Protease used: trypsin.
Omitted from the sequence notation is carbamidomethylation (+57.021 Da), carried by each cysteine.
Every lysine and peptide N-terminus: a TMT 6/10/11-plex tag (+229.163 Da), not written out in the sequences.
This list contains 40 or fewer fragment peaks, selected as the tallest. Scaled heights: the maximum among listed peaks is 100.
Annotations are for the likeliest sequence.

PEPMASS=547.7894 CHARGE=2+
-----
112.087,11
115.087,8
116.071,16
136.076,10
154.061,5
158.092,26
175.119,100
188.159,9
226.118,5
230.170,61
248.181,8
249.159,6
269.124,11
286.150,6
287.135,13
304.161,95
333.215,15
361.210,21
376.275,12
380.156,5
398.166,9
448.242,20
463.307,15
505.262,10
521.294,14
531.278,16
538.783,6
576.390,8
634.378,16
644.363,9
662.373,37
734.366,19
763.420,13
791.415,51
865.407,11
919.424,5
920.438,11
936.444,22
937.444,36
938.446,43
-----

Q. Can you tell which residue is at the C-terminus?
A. That is arginine (R).

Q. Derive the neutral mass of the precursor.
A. Multiplying (m/z − 1.00728) by 2 gives a neutral mass of 1093.564 Da.

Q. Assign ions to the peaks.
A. 175.119 = y1 +R, 304.161 = y2 +E, 734.366 = y6, 361.210 = b1 +M, 448.242 = b2 +S, 662.373 = b4 +TI, 791.415 = b5 +E, 158.092 = y1-NH3, 286.150 = y2-H2O, 287.135 = y2-NH3, 531.278 = b3-H2O, 644.363 = b4-H2O, 333.215 = a1, 521.294 = a3, 634.378 = a4, 763.420 = a5, 538.783 = precursor-H2O 2+, 112.087 = imm R-NH3, 230.170 = whole tag

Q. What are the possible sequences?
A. MSTIEER
Certainty: 0.98
Alternatives: n/a

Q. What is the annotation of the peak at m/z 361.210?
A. Identity of m/z 361.210: b1 - the first residue (M), charge 1+.

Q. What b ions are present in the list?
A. b1, b2, b4 and b5.